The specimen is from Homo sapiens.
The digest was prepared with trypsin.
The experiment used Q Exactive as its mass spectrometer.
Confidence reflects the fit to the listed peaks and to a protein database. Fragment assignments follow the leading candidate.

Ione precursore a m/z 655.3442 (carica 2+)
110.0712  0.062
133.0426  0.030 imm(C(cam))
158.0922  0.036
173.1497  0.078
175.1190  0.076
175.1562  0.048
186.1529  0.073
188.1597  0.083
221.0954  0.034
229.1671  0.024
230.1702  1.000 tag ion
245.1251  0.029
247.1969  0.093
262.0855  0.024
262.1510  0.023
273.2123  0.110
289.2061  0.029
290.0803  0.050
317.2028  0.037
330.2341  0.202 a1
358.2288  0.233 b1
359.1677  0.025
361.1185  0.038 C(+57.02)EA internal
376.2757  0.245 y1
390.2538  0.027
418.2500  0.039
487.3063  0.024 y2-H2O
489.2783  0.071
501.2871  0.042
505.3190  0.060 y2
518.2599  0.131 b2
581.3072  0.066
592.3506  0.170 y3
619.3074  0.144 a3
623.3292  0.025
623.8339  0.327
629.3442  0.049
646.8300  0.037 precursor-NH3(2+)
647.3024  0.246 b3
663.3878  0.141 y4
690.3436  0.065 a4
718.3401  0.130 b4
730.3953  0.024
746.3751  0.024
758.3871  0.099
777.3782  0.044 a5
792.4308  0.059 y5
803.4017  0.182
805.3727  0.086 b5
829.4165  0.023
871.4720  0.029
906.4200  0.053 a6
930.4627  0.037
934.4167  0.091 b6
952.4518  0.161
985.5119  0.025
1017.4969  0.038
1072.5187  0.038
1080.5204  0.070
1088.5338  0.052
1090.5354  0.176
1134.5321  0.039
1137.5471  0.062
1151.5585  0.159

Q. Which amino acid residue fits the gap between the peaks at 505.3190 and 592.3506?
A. The gap comes to 87.0316. The residue that fits is serine (S), residue mass 87.0320.

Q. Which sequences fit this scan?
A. (+229.16)-QC(+57.02)EASEK(+229.16)
P(correct): 99%

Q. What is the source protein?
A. GRIP and coiled-coil domain-containing protein 2 (GCC2, Q8IWJ2), residues 283 to 289.

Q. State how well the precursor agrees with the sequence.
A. Calculated m/z 655.3447 implies an error of -0.8 ppm.